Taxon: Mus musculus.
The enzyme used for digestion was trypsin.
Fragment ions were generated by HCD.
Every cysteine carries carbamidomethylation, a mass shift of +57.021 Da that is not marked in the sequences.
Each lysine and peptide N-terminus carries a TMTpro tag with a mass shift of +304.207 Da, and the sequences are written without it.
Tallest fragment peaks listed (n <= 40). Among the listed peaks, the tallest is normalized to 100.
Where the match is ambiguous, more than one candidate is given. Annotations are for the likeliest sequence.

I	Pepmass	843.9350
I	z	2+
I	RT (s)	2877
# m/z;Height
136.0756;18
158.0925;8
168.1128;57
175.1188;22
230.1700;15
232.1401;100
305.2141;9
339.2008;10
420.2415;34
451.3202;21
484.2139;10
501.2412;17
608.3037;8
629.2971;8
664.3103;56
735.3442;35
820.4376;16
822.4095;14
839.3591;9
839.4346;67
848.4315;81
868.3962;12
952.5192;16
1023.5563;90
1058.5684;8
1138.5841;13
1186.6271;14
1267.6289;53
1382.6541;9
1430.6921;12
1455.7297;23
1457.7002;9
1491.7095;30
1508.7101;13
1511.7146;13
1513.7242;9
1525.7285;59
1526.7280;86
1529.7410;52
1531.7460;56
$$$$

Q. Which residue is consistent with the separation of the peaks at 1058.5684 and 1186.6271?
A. The match is glutamine (Q): gap 128.0587, residue mass 128.0586.

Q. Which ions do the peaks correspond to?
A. 232.1401 = y2; 1023.5563 = y10; 848.4315 = b5; 839.4346 = y8; 664.3103 = b3; 1267.6289 = y12; 735.3442 = b4; 420.2415 = b1; 1455.7297 = b11; 175.1188 = y1; 501.2412 = y5; 820.4376 = a5; 952.5192 = y9; 1186.6271 = b8; 822.4095 = y8-NH3; 1138.5841 = y11; 339.2008 = internal PLQ; 484.2139 = y5-NH3; 305.2141 = intact tag; 608.3037 = internal PLQGPD; 1058.5684 = b7; 629.2971 = y6; 158.0925 = y1-NH3

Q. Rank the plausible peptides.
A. DEDALPLQGPDGR - 99%

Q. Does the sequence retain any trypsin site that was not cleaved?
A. Zero missed sites.

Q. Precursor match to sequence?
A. m/z (calc) = 843.9345; error = +0.6 ppm.